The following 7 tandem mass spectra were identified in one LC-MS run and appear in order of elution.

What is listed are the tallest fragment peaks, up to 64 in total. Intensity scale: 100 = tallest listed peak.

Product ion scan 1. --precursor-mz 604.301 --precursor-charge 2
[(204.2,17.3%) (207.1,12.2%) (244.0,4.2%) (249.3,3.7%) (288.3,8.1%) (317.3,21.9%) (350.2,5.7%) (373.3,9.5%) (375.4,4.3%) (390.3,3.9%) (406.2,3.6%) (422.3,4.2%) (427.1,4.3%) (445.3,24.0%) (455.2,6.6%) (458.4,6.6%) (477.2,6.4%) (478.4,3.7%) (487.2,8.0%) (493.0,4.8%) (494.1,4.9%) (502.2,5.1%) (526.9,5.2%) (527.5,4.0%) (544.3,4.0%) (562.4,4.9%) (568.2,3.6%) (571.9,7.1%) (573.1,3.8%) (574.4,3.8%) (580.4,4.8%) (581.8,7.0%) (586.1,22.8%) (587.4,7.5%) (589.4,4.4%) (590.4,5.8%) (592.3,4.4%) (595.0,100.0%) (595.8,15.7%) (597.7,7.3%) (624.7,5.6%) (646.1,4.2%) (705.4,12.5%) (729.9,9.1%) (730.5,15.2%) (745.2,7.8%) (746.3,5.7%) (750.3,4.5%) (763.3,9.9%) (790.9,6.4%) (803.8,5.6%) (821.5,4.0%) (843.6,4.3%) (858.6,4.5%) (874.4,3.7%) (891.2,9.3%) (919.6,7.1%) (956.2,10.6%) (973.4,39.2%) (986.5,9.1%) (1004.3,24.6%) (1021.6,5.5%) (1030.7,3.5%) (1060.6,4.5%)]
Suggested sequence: SFDQEGVQLGK 0.99
Mods: none
Residues whose order the peaks leave open: S1-F2, E5-G6, G10-K11
Assigned peaks:
[(204.2,17.3%) [y2] (207.1,12.2%) [a2] (244.0,4.2%) [?] (249.3,3.7%) [?] (288.3,8.1%) [?] (317.3,21.9%) [y3] (350.2,5.7%) [b3] (373.3,9.5%) [?] (375.4,4.3%) [?] (390.3,3.9%) [?] (406.2,3.6%) [?] (422.3,4.2%) [?] (427.1,4.3%) [?] (445.3,24.0%) [y4] (455.2,6.6%) [?] (458.4,6.6%) [?] (477.2,6.4%) [?] (478.4,3.7%) [?] (487.2,8.0%) [y9++] (493.0,4.8%) [?] (494.1,4.9%) [?] (502.2,5.1%) [?] (526.9,5.2%) [?] (527.5,4.0%) [?] (544.3,4.0%) [y5] (562.4,4.9%) [?] (568.2,3.6%) [?] (571.9,7.1%) [?] (573.1,3.8%) [?] (574.4,3.8%) [?] (580.4,4.8%) [?] (581.8,7.0%) [?] (586.1,22.8%) [?] (587.4,7.5%) [?] (589.4,4.4%) [?] (590.4,5.8%) [b5-NH3] (592.3,4.4%) [?] (595.0,100.0%) [p-H2O++] (595.8,15.7%) [?] (597.7,7.3%) [?] (624.7,5.6%) [?] (646.1,4.2%) [?] (705.4,12.5%) [?] (729.9,9.1%) [?] (730.5,15.2%) [y7] (745.2,7.8%) [b7-H2O] (746.3,5.7%) [?] (750.3,4.5%) [?] (763.3,9.9%) [b7] (790.9,6.4%) [?] (803.8,5.6%) [?] (821.5,4.0%) [?] (843.6,4.3%) [?] (858.6,4.5%) [y8] (874.4,3.7%) [b8-NH3] (891.2,9.3%) [b8] (919.6,7.1%) [?] (956.2,10.6%) [?] (973.4,39.2%) [y9] (986.5,9.1%) [b9-H2O] (1004.3,24.6%) [b9] (1021.6,5.5%) [?] (1030.7,3.5%) [?] (1060.6,4.5%) [?]]

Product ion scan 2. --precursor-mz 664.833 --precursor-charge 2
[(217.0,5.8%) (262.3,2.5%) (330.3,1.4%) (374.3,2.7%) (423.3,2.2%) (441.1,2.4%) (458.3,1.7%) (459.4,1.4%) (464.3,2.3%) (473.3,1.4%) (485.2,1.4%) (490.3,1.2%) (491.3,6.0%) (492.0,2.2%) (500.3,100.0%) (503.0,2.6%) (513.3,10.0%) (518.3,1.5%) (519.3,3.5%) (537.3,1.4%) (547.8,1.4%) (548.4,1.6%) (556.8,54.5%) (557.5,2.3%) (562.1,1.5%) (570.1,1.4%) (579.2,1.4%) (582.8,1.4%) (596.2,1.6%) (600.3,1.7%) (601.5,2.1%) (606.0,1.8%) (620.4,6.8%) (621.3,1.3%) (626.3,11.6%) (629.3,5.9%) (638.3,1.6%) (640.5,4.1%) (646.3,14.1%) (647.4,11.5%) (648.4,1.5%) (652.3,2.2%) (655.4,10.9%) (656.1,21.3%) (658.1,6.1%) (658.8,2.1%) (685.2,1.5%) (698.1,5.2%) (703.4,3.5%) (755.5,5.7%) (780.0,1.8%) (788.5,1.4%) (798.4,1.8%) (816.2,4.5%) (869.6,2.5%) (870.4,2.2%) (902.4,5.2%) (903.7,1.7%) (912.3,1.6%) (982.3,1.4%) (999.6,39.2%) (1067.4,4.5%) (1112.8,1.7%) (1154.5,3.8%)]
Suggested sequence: SELPFEINHSR 0.99
Mods: none
Source protein: Aspartate--tRNA ligase (aspS, A0A1M6BWM7)
Residues whose order the peaks leave open: S1-E2, P4-F5, N8-H9
Assigned peaks:
[(217.0,5.8%) [b2] (262.3,2.5%) [y2] (330.3,1.4%) [?] (374.3,2.7%) [?] (423.3,2.2%) [?] (441.1,2.4%) [?] (458.3,1.7%) [?] (459.4,1.4%) [?] (464.3,2.3%) [?] (473.3,1.4%) [?] (485.2,1.4%) [?] (490.3,1.2%) [?] (491.3,6.0%) [?] (492.0,2.2%) [?] (500.3,100.0%) [y8++] (503.0,2.6%) [?] (513.3,10.0%) [y4] (518.3,1.5%) [?] (519.3,3.5%) [?] (537.3,1.4%) [?] (547.8,1.4%) [?] (548.4,1.6%) [?] (556.8,54.5%) [y9++] (557.5,2.3%) [?] (562.1,1.5%) [?] (570.1,1.4%) [?] (579.2,1.4%) [?] (582.8,1.4%) [?] (596.2,1.6%) [?] (600.3,1.7%) [?] (601.5,2.1%) [?] (606.0,1.8%) [?] (620.4,6.8%) [?] (621.3,1.3%) [?] (626.3,11.6%) [y5] (629.3,5.9%) [?] (638.3,1.6%) [?] (640.5,4.1%) [?] (646.3,14.1%) [?] (647.4,11.5%) [?] (648.4,1.5%) [?] (652.3,2.2%) [?] (655.4,10.9%) [?] (656.1,21.3%) [p-H2O++] (658.1,6.1%) [?] (658.8,2.1%) [?] (685.2,1.5%) [?] (698.1,5.2%) [?] (703.4,3.5%) [b6] (755.5,5.7%) [y6] (780.0,1.8%) [?] (788.5,1.4%) [?] (798.4,1.8%) [?] (816.2,4.5%) [b7] (869.6,2.5%) [?] (870.4,2.2%) [?] (902.4,5.2%) [?] (903.7,1.7%) [?] (912.3,1.6%) [?] (982.3,1.4%) [?] (999.6,39.2%) [y8] (1067.4,4.5%) [b9] (1112.8,1.7%) [?] (1154.5,3.8%) [b10]]

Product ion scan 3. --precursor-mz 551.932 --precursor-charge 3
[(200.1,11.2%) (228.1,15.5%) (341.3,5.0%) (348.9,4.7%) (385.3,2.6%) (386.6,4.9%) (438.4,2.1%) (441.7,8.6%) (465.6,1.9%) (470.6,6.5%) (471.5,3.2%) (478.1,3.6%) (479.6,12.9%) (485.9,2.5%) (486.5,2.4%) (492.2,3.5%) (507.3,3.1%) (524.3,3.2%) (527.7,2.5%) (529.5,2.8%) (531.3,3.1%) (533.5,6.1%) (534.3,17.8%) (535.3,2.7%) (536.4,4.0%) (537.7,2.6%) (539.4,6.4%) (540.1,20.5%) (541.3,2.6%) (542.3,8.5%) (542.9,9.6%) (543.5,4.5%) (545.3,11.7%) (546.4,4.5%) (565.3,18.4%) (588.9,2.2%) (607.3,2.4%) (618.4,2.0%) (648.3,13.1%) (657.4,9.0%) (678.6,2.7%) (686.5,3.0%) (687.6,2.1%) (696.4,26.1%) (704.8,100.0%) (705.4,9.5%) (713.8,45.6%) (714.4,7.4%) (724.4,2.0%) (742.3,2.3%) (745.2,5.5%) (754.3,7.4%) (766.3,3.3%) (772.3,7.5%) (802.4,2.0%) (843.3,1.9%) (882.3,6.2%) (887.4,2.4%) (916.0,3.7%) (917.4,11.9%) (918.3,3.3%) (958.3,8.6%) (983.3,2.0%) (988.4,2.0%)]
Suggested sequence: NIINSQ(deam)TWMSETTK 0.85; else NIIN(deam)SQTWMSETTK 0.10
Mods: deamidation on Q6
Source protein: Putative endopeptidase (SAMN02745229_03745, A0A1M6EM26)
Residues whose order the peaks leave open: N1-I2, N4-S5, E11-K14
Assigned peaks, assuming the first:
[(200.1,11.2%) [a2] (228.1,15.5%) [b2] (341.3,5.0%) [b3] (348.9,4.7%) [?] (385.3,2.6%) [?] (386.6,4.9%) [?] (438.4,2.1%) [?] (441.7,8.6%) [y7++] (465.6,1.9%) [?] (470.6,6.5%) [?] (471.5,3.2%) [?] (478.1,3.6%) [?] (479.6,12.9%) [b8++] (485.9,2.5%) [?] (486.5,2.4%) [?] (492.2,3.5%) [y8++] (507.3,3.1%) [?] (524.3,3.2%) [b5-H2O] (527.7,2.5%) [?] (529.5,2.8%) [?] (531.3,3.1%) [?] (533.5,6.1%) [?] (534.3,17.8%) [?] (535.3,2.7%) [?] (536.4,4.0%) [?] (537.7,2.6%) [?] (539.4,6.4%) [?] (540.1,20.5%) [?] (541.3,2.6%) [?] (542.3,8.5%) [b5] (542.9,9.6%) [?] (543.5,4.5%) [?] (545.3,11.7%) [b9++] (546.4,4.5%) [?] (565.3,18.4%) [y5] (588.9,2.2%) [b10++] (607.3,2.4%) [?] (618.4,2.0%) [?] (648.3,13.1%) [y11-H2O++] (657.4,9.0%) [y11++] (678.6,2.7%) [?] (686.5,3.0%) [?] (687.6,2.1%) [?] (696.4,26.1%) [y6] (704.8,100.0%) [y12-H2O++] (705.4,9.5%) [?] (713.8,45.6%) [y12++] (714.4,7.4%) [?] (724.4,2.0%) [?] (742.3,2.3%) [?] (745.2,5.5%) [?] (754.3,7.4%) [?] (766.3,3.3%) [?] (772.3,7.5%) [b7] (802.4,2.0%) [?] (843.3,1.9%) [?] (882.3,6.2%) [y7] (887.4,2.4%) [?] (916.0,3.7%) [?] (917.4,11.9%) [?] (918.3,3.3%) [?] (958.3,8.6%) [b8] (983.3,2.0%) [?] (988.4,2.0%) [?]]

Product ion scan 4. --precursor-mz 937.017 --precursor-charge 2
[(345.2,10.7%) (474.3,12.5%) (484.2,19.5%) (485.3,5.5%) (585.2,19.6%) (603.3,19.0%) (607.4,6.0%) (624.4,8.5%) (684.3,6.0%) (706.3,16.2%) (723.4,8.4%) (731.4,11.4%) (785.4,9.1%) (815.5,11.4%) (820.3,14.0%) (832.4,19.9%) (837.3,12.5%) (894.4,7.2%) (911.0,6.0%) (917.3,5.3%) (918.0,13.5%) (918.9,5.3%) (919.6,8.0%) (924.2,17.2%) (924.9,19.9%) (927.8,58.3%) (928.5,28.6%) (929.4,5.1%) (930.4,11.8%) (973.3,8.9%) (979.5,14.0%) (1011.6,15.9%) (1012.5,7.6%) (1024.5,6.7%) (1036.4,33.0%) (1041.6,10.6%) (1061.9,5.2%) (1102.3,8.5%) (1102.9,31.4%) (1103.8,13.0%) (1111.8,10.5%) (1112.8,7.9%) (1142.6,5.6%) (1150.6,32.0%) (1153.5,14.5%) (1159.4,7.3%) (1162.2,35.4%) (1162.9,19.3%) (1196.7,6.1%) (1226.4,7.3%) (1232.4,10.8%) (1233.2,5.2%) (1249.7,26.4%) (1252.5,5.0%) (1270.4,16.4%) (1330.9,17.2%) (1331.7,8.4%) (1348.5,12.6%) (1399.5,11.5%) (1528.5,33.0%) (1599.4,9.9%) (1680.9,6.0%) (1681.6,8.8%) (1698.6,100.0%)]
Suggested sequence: LANLLVVNGFTQEEAVR 0.99
Mods: none
Source protein: Putative endopeptidase (SAMN02745229_03745, A0A1M6EM26)
Residues whose order the peaks leave open: L1-L5, A15-V16
Assigned peaks:
[(345.2,10.7%) [y3] (474.3,12.5%) [y4] (484.2,19.5%) [?] (485.3,5.5%) [?] (585.2,19.6%) [y5-H2O] (603.3,19.0%) [y5] (607.4,6.0%) [b6-NH3] (624.4,8.5%) [b6] (684.3,6.0%) [?] (706.3,16.2%) [b7-NH3] (723.4,8.4%) [b7] (731.4,11.4%) [y6 or y13++] (785.4,9.1%) [?] (815.5,11.4%) [?] (820.3,14.0%) [b8-NH3] (832.4,19.9%) [y7] (837.3,12.5%) [b8] (894.4,7.2%) [b9] (911.0,6.0%) [?] (917.3,5.3%) [?] (918.0,13.5%) [?] (918.9,5.3%) [?] (919.6,8.0%) [?] (924.2,17.2%) [?] (924.9,19.9%) [?] (927.8,58.3%) [p-H2O++] (928.5,28.6%) [?] (929.4,5.1%) [?] (930.4,11.8%) [?] (973.3,8.9%) [?] (979.5,14.0%) [y8] (1011.6,15.9%) [?] (1012.5,7.6%) [?] (1024.5,6.7%) [b10-NH3] (1036.4,33.0%) [y9] (1041.6,10.6%) [b10] (1061.9,5.2%) [?] (1102.3,8.5%) [?] (1102.9,31.4%) [?] (1103.8,13.0%) [?] (1111.8,10.5%) [?] (1112.8,7.9%) [?] (1142.6,5.6%) [b11] (1150.6,32.0%) [y10] (1153.5,14.5%) [?] (1159.4,7.3%) [?] (1162.2,35.4%) [?] (1162.9,19.3%) [?] (1196.7,6.1%) [?] (1226.4,7.3%) [?] (1232.4,10.8%) [?] (1233.2,5.2%) [?] (1249.7,26.4%) [y11] (1252.5,5.0%) [b12-H2O] (1270.4,16.4%) [?] (1330.9,17.2%) [?] (1331.7,8.4%) [?] (1348.5,12.6%) [y12] (1399.5,11.5%) [b13] (1528.5,33.0%) [b14] (1599.4,9.9%) [?] (1680.9,6.0%) [b16-H2O] (1681.6,8.8%) [?] (1698.6,100.0%) [b16]]

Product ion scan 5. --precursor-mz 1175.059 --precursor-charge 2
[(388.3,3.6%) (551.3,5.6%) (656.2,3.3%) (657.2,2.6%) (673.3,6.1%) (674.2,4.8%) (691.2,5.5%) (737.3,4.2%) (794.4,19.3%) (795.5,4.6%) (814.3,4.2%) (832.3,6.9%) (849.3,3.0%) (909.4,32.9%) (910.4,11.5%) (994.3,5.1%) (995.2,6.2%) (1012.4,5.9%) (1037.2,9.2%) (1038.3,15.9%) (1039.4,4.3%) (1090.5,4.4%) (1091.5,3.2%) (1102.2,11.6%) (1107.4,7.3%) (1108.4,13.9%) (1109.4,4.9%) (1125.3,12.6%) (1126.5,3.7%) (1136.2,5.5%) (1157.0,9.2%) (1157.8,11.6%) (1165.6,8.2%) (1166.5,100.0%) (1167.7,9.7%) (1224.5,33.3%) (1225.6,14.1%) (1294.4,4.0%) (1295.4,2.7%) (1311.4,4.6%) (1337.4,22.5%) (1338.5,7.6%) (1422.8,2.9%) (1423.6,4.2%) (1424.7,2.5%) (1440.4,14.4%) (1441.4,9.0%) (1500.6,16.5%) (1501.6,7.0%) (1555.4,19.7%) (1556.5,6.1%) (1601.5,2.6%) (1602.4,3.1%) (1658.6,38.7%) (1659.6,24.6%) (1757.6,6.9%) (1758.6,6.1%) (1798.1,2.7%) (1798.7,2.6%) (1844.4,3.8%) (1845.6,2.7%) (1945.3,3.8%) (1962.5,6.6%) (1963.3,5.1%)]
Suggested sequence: LYNNSVGTYLGEEN(deam)GWYQIK 0.98
Mods: deamidation on N14
Source protein: Cell wall-associated hydrolase, NlpC family (SAMN02745229_03525, A0A1M6DH98)
Residues whose order the peaks leave open: L1-Y2, N3-S5, G11-E12, Q18-K20
Assigned peaks:
[(388.3,3.6%) [y3] (551.3,5.6%) [y4] (656.2,3.3%) [?] (657.2,2.6%) [?] (673.3,6.1%) [b6-H2O] (674.2,4.8%) [?] (691.2,5.5%) [b6] (737.3,4.2%) [y5] (794.4,19.3%) [y6] (795.5,4.6%) [y6 isotope] (814.3,4.2%) [?] (832.3,6.9%) [b8-NH3] (849.3,3.0%) [b8] (909.4,32.9%) [y7] (910.4,11.5%) [y7 isotope] (994.3,5.1%) [b9-H2O] (995.2,6.2%) [b9-NH3] (1012.4,5.9%) [b9] (1037.2,9.2%) [y18++] (1038.3,15.9%) [y8] (1039.4,4.3%) [y8 isotope] (1090.5,4.4%) [?] (1091.5,3.2%) [?] (1102.2,11.6%) [?] (1107.4,7.3%) [b10-H2O] (1108.4,13.9%) [b10-NH3] (1109.4,4.9%) [b10-NH3 isotope] (1125.3,12.6%) [b10] (1126.5,3.7%) [b10 isotope] (1136.2,5.5%) [?] (1157.0,9.2%) [?] (1157.8,11.6%) [?] (1165.6,8.2%) [?] (1166.5,100.0%) [?] (1167.7,9.7%) [?] (1224.5,33.3%) [y10] (1225.6,14.1%) [y10 isotope] (1294.4,4.0%) [b12-NH3] (1295.4,2.7%) [b12-NH3 isotope] (1311.4,4.6%) [b12] (1337.4,22.5%) [y11] (1338.5,7.6%) [y11 isotope] (1422.8,2.9%) [?] (1423.6,4.2%) [b13-NH3] (1424.7,2.5%) [b13-NH3 isotope] (1440.4,14.4%) [b13] (1441.4,9.0%) [b13 isotope] (1500.6,16.5%) [y12] (1501.6,7.0%) [y12 isotope] (1555.4,19.7%) [b14] (1556.5,6.1%) [b14 isotope] (1601.5,2.6%) [y13] (1602.4,3.1%) [y13 isotope] (1658.6,38.7%) [y14] (1659.6,24.6%) [y14 isotope] (1757.6,6.9%) [y15] (1758.6,6.1%) [y15 isotope] (1798.1,2.7%) [?] (1798.7,2.6%) [b16] (1844.4,3.8%) [?] (1845.6,2.7%) [?] (1945.3,3.8%) [?] (1962.5,6.6%) [?] (1963.3,5.1%) [?]]

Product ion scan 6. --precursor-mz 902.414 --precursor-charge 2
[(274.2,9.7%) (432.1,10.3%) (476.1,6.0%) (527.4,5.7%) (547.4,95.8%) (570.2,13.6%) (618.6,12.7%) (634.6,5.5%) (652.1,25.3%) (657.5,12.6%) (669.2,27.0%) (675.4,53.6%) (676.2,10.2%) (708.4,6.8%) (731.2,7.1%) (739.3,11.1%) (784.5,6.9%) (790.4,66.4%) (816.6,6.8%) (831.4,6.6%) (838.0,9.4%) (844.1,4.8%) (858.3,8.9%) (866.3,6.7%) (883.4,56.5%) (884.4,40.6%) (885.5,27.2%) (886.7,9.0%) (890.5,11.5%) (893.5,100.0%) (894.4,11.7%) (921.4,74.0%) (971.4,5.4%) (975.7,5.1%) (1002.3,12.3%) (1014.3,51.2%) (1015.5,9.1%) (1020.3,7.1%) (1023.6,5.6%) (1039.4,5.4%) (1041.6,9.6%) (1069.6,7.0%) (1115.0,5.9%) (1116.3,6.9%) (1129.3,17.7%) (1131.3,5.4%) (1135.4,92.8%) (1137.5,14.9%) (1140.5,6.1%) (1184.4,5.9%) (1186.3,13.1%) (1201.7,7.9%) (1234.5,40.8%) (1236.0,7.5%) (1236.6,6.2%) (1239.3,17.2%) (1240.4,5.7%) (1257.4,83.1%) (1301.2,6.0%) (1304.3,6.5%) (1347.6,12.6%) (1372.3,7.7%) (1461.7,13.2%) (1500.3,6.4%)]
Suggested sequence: DQVNLVDVMDGAN(deam)GAER 0.95
Mods: deamidation on N13
Source protein: Glucose-6-phosphate isomerase (pgi, A0A1M5WR47)
Residues whose order the peaks leave open: D1-V3, G14-R17
Assigned peaks:
[(274.2,9.7%) [?] (432.1,10.3%) [y4] (476.1,6.0%) [?] (527.4,5.7%) [?] (547.4,95.8%) [y5] (570.2,13.6%) [b5] (618.6,12.7%) [?] (634.6,5.5%) [?] (652.1,25.3%) [?] (657.5,12.6%) [?] (669.2,27.0%) [b6] (675.4,53.6%) [y7] (676.2,10.2%) [y7 isotope] (708.4,6.8%) [?] (731.2,7.1%) [?] (739.3,11.1%) [?] (784.5,6.9%) [b7] (790.4,66.4%) [y8] (816.6,6.8%) [?] (831.4,6.6%) [?] (838.0,9.4%) [?] (844.1,4.8%) [?] (858.3,8.9%) [?] (866.3,6.7%) [b8-NH3] (883.4,56.5%) [b8] (884.4,40.6%) [b8 isotope] (885.5,27.2%) [?] (886.7,9.0%) [?] (890.5,11.5%) [?] (893.5,100.0%) [p-H2O++] (894.4,11.7%) [?] (921.4,74.0%) [y9] (971.4,5.4%) [?] (975.7,5.1%) [?] (1002.3,12.3%) [y10-H2O] (1014.3,51.2%) [b9] (1015.5,9.1%) [b9 isotope] (1020.3,7.1%) [y10] (1023.6,5.6%) [?] (1039.4,5.4%) [?] (1041.6,9.6%) [?] (1069.6,7.0%) [?] (1115.0,5.9%) [?] (1116.3,6.9%) [?] (1129.3,17.7%) [b10] (1131.3,5.4%) [?] (1135.4,92.8%) [y11] (1137.5,14.9%) [?] (1140.5,6.1%) [?] (1184.4,5.9%) [?] (1186.3,13.1%) [b11] (1201.7,7.9%) [?] (1234.5,40.8%) [y12] (1236.0,7.5%) [?] (1236.6,6.2%) [?] (1239.3,17.2%) [b12-H2O] (1240.4,5.7%) [?] (1257.4,83.1%) [b12] (1301.2,6.0%) [?] (1304.3,6.5%) [?] (1347.6,12.6%) [y13] (1372.3,7.7%) [?] (1461.7,13.2%) [y14] (1500.3,6.4%) [?]]

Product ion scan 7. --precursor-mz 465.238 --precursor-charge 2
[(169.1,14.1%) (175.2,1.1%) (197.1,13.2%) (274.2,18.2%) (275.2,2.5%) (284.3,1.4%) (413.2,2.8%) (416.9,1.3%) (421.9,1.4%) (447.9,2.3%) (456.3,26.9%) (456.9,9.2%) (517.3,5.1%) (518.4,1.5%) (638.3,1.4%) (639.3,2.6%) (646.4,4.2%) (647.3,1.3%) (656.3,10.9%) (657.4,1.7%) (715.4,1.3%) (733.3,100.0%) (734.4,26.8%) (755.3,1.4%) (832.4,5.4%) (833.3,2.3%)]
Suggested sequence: PVSENEVR 0.99
Mods: none
Source protein: Leucyl aminopeptidase (Aminopeptidase T) (SAMN02745229_00281, A0A1M5QEV9)
Residues whose order the peaks leave open: N5-E6
Assigned peaks:
[(169.1,14.1%) [a2] (175.2,1.1%) [y1] (197.1,13.2%) [b2] (274.2,18.2%) [y2] (275.2,2.5%) [?] (284.3,1.4%) [?] (413.2,2.8%) [b4] (416.9,1.3%) [?] (421.9,1.4%) [?] (447.9,2.3%) [?] (456.3,26.9%) [p-H2O++] (456.9,9.2%) [?] (517.3,5.1%) [y4] (518.4,1.5%) [y4 isotope] (638.3,1.4%) [b6-H2O] (639.3,2.6%) [b6-NH3] (646.4,4.2%) [y5] (647.3,1.3%) [y5 isotope] (656.3,10.9%) [b6] (657.4,1.7%) [b6 isotope] (715.4,1.3%) [y6-H2O] (733.3,100.0%) [y6] (734.4,26.8%) [y6 isotope] (755.3,1.4%) [b7] (832.4,5.4%) [y7] (833.3,2.3%) [y7 isotope]]

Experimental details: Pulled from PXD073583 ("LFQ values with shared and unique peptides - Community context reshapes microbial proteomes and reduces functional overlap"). Sample details: medium: YCFA medium. The protease used was trypsin. Peptides were fragmented with CID. Fragments were measured at unit resolution, so match them within 0.5 m/z.